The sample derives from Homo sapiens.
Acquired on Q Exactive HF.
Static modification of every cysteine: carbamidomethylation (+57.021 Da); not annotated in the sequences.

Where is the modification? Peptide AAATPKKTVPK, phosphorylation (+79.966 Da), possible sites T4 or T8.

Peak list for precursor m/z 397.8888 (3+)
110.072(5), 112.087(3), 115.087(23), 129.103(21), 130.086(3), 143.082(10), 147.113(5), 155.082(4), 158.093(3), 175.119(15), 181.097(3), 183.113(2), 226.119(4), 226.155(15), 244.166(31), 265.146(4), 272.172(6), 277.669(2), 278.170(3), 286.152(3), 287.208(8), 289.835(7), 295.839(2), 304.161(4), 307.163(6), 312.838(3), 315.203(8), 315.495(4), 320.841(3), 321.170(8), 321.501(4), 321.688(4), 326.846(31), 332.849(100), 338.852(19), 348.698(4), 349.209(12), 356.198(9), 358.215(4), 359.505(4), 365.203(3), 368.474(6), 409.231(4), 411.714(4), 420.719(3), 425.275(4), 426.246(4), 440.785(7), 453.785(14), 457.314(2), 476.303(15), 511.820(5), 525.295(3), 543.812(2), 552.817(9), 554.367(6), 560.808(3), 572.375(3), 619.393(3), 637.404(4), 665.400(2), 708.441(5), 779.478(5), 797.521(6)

Assigned site T4: AAAT[Phospho]PKKTVPK. When tested against y_5 at 572.375 and y_7 at 797.521, the placement at T4 holds and the placement at T8 does not.

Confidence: high, 98%
Fragment annotation:
| m/z | ion |
|---|---|
| 147.113 | y_1 |
| 244.166 | y_2 |
| 572.375 | y_5 |
| 797.521 | y_7 |
| 326.846 | y_8³⁺ |
| 525.295 | y_9²⁺ |
| 560.808 | y_10²⁺ |
| 143.082 | b_2 |
| 129.103 | y_1-H2O |
| 130.086 | y_1-NH3 |
| 226.155 | y_2-H2O |
| 554.367 | y_5-H2O |
| 440.785 | y_8-H3PO4²⁺ |
| 476.303 | y_9-H3PO4²⁺ |
| 511.820 | y_10-H3PO4²⁺ |
| 115.087 | a_2 |
| 457.314 | internal-KKTV |